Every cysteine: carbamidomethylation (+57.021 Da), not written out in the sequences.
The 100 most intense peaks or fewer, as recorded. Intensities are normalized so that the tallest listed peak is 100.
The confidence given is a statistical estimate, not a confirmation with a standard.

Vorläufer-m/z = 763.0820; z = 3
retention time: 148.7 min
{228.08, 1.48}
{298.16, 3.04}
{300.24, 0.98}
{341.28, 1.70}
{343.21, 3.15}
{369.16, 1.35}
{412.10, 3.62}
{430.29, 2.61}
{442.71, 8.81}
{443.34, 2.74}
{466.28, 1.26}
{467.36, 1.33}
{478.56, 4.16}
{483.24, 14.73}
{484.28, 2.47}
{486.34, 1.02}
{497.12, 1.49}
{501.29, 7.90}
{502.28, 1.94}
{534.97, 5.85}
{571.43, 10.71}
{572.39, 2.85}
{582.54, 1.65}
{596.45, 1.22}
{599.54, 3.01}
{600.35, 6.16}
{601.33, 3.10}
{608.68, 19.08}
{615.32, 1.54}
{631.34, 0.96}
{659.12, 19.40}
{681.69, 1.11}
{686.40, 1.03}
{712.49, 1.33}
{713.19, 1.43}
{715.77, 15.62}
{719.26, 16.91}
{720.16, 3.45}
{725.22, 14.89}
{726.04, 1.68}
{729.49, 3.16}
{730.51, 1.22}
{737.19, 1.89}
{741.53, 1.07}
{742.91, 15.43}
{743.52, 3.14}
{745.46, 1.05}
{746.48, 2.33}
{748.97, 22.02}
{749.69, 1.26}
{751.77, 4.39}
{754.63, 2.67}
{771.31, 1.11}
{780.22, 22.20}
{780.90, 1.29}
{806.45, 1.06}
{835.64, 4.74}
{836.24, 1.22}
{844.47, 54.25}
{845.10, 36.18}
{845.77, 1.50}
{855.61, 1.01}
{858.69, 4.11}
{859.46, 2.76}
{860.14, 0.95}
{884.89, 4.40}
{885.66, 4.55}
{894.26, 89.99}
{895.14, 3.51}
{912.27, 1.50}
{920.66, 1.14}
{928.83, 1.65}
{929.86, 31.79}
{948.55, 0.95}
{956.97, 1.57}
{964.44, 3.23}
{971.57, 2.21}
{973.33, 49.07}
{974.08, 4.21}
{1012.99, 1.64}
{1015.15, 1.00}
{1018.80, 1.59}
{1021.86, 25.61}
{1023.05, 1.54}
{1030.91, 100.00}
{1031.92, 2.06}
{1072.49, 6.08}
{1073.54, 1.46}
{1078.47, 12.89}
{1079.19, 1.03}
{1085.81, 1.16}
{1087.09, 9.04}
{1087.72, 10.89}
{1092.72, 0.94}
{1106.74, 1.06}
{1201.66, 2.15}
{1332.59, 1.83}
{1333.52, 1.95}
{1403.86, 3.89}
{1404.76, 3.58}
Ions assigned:
- y5, 571.43
- y8++ +GQK, 442.71
- y9++ +A, 478.56
- y10++ +I, 534.97
- y11++ +F, 608.68
- y12++ +T, 659.12
- y13++ +L, 715.77
- y14++ +E, 780.22
- y15++ +E, 844.47
- y16++ +V, 894.26
- y17++ +A, 929.86
- y18++ +S, 973.33
- y19++ +D, 1030.91
- y20++ +I, 1087.09
- y20+++, 725.22
- b3 +[Carbamyl]-AID, 343.21
- b4 +S, 430.29
- b5 +A, 501.29
- b6 +V, 600.35
- b7 +E, 729.49
- b9 +EL, 971.57
- b10 +T, 1072.49
- b13 +FIA, 1403.86
- y15-H2O++, 835.64
- y19-H2O++, 1021.86
- y20-H2O+++, 719.26
- b5-H2O, 483.24
- b11-H2O, 1201.66
- y20-H2O++ or y20-NH3++, 1078.47
- b5-H2O M+1, 484.28
- b5 M+1, 502.28
- b7 M+1, 730.51
- b10 M+1, 1073.54
- b13 M+1, 1404.76
Call: [Carbamyl]-AIDSAVEELTFIAGQKPVVTR, 85%; alternatively another sequence or form, 15%
Modified residues: carbamylation on the N-terminus; Molecular formula: C101H167N27O33; Theoretical neutral mass: 2286.2220 Da; From protein: Large ribosomal subunit protein uL5 (rplE, P12877); Organism: Bacillus subtilis

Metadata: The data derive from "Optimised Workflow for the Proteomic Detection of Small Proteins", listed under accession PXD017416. Material from Bacillus subtilis subsp. subtilis str. 168 was analysed. Experimental condition: strain: 168 trp+; material: cells; extract: Lys-C digest; method: LTQ Orbitrap Elite, CID. How were the ions fragmented? By CID. The fragment scans are low resolution (about ±0.5 m/z).